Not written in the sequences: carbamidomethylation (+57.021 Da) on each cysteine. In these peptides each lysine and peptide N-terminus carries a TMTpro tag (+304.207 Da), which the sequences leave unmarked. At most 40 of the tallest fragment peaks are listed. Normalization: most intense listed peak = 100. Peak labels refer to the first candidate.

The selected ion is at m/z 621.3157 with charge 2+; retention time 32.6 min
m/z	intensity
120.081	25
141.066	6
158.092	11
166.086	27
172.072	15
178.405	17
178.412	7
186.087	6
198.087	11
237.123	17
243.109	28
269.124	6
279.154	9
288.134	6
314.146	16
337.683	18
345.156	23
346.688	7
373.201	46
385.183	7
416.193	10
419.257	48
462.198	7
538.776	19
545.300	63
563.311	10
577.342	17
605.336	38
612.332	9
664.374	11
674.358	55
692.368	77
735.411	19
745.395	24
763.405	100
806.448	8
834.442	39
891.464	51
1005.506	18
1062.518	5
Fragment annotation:
166.086	y1 +F
237.123	y2 +A
419.257	b1 +N
605.336	b2 +W
692.368	b3 +S
763.405	b4 +A
834.442	b5 +A
891.464	b6 +G
1005.506	b7 +N
462.198	y5-17
674.358	b3-18
745.395	b4-18
577.342	a2
664.374	a3
735.411	a4
806.448	a5
158.092	int(NA-28)
172.072	int(GN)
186.087	int(NA)
243.109	int(AGN)
314.146	int(AAGN)
345.156	int(WSA)
416.193	int(WSAA)
120.081	imm. F
Top candidate: NWSAAGNAF
Assignment confidence: confident
Elemental formula: C50[13C]7H81N13[15N]2O16
Calculated monoisotopic mass: 1240.6161 Da
Intensity explained: 74%
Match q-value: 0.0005
Neutral mass: 1240.617 Da
Termini: one end was not made by the enzyme
Order not shown by the fragments: none

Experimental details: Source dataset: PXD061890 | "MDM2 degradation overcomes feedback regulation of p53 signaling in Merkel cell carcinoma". The sample is from Homo sapiens. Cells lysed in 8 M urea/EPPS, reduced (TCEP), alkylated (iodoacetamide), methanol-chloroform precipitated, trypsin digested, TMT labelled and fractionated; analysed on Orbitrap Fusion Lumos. The digest was prepared with trypsin. Fragmentation was carried out by HCD, with Orbitrap Fusion Lumos as the instrument.